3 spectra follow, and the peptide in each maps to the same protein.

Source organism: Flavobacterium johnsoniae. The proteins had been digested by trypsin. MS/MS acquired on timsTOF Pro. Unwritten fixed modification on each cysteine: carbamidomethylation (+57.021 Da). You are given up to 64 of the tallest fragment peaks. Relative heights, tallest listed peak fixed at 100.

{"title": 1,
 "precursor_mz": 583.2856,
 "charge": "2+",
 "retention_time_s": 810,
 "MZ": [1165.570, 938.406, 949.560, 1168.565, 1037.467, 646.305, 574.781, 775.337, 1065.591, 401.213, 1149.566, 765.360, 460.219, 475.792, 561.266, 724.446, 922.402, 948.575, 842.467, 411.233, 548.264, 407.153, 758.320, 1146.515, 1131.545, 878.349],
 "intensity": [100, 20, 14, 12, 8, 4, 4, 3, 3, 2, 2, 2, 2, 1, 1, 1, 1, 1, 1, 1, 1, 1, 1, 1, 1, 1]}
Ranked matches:
1. KVYENMPER (0.99)
Peaks accounted for:
1165.570  prec
938.406  y(7)
1037.467  y(8)
646.305  y(5)
574.781  prec-NH3^2
775.337  y(6)
401.213  y(3)
765.360  b(6)
407.153  internal-YEN
758.320  y(6)-NH3

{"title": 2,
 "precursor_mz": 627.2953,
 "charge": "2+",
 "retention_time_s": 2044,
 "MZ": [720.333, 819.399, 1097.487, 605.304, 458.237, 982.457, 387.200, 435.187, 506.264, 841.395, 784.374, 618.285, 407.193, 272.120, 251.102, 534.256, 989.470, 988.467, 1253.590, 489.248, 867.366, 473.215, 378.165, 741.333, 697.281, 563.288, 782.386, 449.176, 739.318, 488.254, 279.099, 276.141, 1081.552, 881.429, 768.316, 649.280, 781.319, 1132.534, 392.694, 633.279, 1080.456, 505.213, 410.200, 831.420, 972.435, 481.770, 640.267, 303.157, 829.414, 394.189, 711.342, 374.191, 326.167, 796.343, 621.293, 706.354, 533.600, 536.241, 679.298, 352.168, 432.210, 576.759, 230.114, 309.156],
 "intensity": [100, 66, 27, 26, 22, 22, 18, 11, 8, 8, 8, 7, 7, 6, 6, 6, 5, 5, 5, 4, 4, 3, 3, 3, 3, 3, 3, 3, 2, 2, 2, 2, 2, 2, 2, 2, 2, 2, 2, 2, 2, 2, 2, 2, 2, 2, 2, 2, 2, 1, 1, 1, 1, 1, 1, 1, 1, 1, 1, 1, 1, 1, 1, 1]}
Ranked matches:
1. GVDYVDFAPDR (0.99)
Peaks accounted for:
720.333  y(6)
819.399  y(7)
1097.487  y(9)
605.304  y(5)
458.237  y(4)
982.457  y(8)
387.200  y(3)
435.187  b(4)
506.264  a(5)
618.285  prec-H2O^2
407.193  a(4)
272.120  b(3)
251.102  internal-DY-CO
534.256  b(5)
378.165  internal-VDY
279.099  internal-DY
649.280  b(6)
1080.456  y(9)-NH3
410.200  y(7)^2
303.157  y(5)^2
796.343  b(7)

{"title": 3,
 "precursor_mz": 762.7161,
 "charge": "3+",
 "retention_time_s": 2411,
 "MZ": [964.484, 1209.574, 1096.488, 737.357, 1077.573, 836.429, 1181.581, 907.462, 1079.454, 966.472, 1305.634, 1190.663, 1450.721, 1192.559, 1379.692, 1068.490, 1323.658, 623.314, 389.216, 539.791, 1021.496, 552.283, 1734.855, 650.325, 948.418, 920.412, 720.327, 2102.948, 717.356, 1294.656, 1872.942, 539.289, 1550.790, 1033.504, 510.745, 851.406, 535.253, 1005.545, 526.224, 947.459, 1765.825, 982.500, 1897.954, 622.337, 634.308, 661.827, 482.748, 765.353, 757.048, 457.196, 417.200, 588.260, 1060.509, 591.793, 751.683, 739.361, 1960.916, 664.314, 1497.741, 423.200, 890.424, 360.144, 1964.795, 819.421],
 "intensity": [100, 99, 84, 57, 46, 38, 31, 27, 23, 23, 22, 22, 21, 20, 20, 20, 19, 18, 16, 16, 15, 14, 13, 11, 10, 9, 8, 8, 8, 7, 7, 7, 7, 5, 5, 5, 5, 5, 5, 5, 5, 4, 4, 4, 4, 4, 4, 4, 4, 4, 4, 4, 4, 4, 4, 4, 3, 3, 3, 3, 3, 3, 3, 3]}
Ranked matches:
1. GHLDNISNNMLIGAVNAYNQK (0.99)
Peaks accounted for:
964.484  y(9)
1209.574  b(11)
1096.488  b(10)
737.357  b(7)
1077.573  y(10)
836.429  y(7)
1181.581  a(11)
907.462  y(8)
1079.454  b(10)-NH3
1305.634  b(12)-NH3
1190.663  y(11)
1450.721  b(14)
1192.559  b(11)-NH3
1379.692  b(13)
1068.490  a(10)
623.314  y(5)
389.216  y(3)
552.283  y(4)
1734.855  b(17)
650.325  b(6)
948.418  b(9)-NH3
720.327  b(7)-NH3
717.356  b(14)-NH3^2
539.289  y(10)^2
851.406  b(8)
535.253  y(4)-NH3
947.459  y(9)-NH3
1897.954  b(18)
622.337  a(6)
661.827  b(12)^2
482.748  y(9)^2
757.048  prec-NH3^3
417.200  b(8)-H2O^2
1960.916  y(18)-H2O
423.200  b(4)
890.424  y(8)-NH3

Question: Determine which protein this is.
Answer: Aconitate hydratase A (SAMN05444388_11334, A0A1M5U8C6).

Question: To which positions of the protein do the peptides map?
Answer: KVYENMPER (10-18), GVDYVDFAPDR (53-63), GHLDNISNNMLIGAVNAYNQK (582-602).

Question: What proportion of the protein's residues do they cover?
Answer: Sequence coverage: 41/754 residues, 5%.